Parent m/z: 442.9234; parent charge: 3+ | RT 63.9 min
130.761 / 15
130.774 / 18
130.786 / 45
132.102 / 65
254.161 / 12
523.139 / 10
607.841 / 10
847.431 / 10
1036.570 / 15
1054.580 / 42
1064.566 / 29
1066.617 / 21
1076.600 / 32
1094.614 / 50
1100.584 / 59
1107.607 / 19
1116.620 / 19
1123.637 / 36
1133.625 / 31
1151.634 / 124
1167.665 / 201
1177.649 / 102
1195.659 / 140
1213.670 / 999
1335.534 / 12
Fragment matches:
- 132.102: y_1 +L
- 847.431: y_7
- 1116.620: y_9 +RL
- 1213.670: y_10 +P
- 1094.614: b_9
- 1195.659: b_10 +T
- 1076.600: b_9-H2O
- 1177.649: b_10-H2O
- 1066.617: a_9
- 1167.665: a_10
- 254.161: int(PR)
Potential peptides:
1. IPRLPERMTTL: confident
Bond coverage: 5 of 10
From protein: Formin-like protein 1 (FMNL1, O95466)
Location: 791-801
Taxon: Homo sapiens
Measured neutral mass: 1325.748 Da
Stretches of unproven order: R3-L4, P5-T9

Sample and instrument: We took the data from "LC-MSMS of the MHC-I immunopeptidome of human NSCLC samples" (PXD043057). The sample was sourced from Homo sapiens. Conditions of this sample: material: lung tumor tissue; clinical group: non-small cell lung carcinoma; extract: MHC class I immunoprecipitation (W6/32), eluted peptides. Digestion enzyme: none used. Acquisition was done on orbitrap.